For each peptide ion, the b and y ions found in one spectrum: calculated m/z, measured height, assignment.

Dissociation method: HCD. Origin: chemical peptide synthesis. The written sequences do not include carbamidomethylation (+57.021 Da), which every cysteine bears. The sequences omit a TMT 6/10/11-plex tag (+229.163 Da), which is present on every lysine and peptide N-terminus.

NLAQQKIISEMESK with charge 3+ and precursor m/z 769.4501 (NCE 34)
1052.550 (31) y7+
982.069 (15) y13++
939.465 (62) y6+
925.526 (23) y12++
922.521 (23) b12++
890.008 (23) y11++
858.000 (15) b11++
852.433 (23) y5+
825.979 (15) y10++
792.480 (46) b10++
784.451 (15) b5+
761.949 (23) y9++
727.958 (31) b9++
723.391 (38) y4+
684.442 (85) b8++
656.393 (15) b4+
627.900 (100) b7++
592.350 (15) y3+
571.358 (77) b6++
528.334 (15) b3+
463.308 (38) y2+
457.297 (31) b2+
376.276 (77) y1+
344.213 (31) b1+

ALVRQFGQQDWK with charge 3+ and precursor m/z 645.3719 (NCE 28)
990.521 (2) y6+
817.454 (8) y11++
805.441 (6) y4+
779.920 (3) b11++
760.912 (4) y10++
711.378 (2) y9++
686.880 (100) b10++
677.382 (14) y3+
669.461 (1) b4+
629.367 (6) b9++
569.298 (2) y7++
565.338 (5) b8++
562.355 (52) y2+
513.360 (6) b3+
501.308 (3) b7++
472.798 (2) b6++
414.291 (5) b2+
399.263 (3) b5++
376.276 (11) y1+
335.234 (6) b4++
301.207 (5) b1+

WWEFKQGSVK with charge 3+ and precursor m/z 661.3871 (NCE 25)
878.440 (10) b4+
803.943 (24) b9++
783.956 (100) y9++
754.409 (14) b8++
747.456 (19) y5+
731.371 (33) b3+
710.893 (24) b7++
690.916 (38) y8++
682.382 (62) b6++
626.395 (95) y7++
619.398 (38) y4+
618.352 (62) b5++
602.329 (14) b2+
562.376 (10) y3+
552.861 (14) y6++
475.344 (10) y2+
416.250 (38) b1+
376.276 (29) y1+

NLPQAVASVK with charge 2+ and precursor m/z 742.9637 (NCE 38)
1141.714 (2) y9+
1109.652 (1) b9+
1028.630 (27) y8+
1010.583 (4) b8+
931.577 (2) y7+
923.551 (4) b7+
852.514 (6) b6+
803.519 (8) y6+
753.446 (11) b5+
732.482 (10) y5+
682.409 (7) b4+
633.413 (22) y4+
562.376 (18) y3+
554.350 (1) b3+
514.819 (2) y8++
475.344 (10) y2+
457.297 (67) b2+
376.276 (35) y1+
344.213 (100) b1+

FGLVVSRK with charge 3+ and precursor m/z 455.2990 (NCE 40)
987.651 (6) y7+
930.630 (1) y6+
832.513 (6) b6+
817.546 (4) y5+
745.481 (8) b5+
718.477 (5) y4+
646.413 (45) b4+
619.409 (6) y3+
547.344 (100) b3+
494.329 (16) y7++
465.819 (3) y6++
434.260 (56) b2+
409.276 (3) y5++
377.239 (13) b1+
376.276 (47) y1+
359.742 (3) y4++
310.208 (3) y3++
266.692 (3) y2++

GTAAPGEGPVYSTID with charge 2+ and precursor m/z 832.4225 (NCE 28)
1316.668 (7) b12+
1229.636 (13) b11+
1134.531 (10) y11+
1066.573 (52) b10+
870.452 (49) b8+
813.430 (50) b7+
794.393 (3) y7+
684.388 (10) b6+
598.272 (4) y5+
530.314 (100) b4+
459.276 (12) b3+
435.209 (3) y4+
388.239 (4) b2+
247.129 (12) y2+